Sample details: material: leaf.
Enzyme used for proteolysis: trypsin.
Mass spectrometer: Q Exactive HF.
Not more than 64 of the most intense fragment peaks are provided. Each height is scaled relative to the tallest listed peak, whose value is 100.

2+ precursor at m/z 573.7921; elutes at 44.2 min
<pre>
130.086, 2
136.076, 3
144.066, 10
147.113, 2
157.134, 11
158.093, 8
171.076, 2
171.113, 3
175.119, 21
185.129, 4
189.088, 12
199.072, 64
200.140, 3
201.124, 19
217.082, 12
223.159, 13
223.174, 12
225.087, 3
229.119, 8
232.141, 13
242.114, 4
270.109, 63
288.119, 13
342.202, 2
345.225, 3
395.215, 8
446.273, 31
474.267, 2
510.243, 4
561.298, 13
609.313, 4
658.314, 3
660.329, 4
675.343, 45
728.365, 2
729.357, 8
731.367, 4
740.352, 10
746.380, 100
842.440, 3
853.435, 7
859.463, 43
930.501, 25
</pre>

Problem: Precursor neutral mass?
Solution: 1145.570 Da, which is the difference m/z − 1.00728 multiplied by 2.

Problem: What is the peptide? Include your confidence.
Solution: DTALANDTLGR
Posterior probability: 99%

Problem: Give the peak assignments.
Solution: [(157.134, "internal AL-CO"), (158.093, "y_1-NH3+"), (171.113, "internal LG"), (175.119, "y_1+"), (185.129, "internal AL"), (189.088, "a_2+"), (199.072, "b_2-H2O+"), (217.082, "b_2+"), (232.141, "y_2+"), (270.109, "b_3-H2O+"), (288.119, "b_3+"), (345.225, "y_3+"), (446.273, "y_4+"), (561.298, "y_5+"), (658.314, "y_6-NH3+"), (675.343, "y_6+"), (728.365, "y_7-H2O+"), (729.357, "y_7-NH3+"), (746.380, "y_7+"), (842.440, "y_8-NH3+"), (859.463, "y_8+"), (930.501, "y_9+")]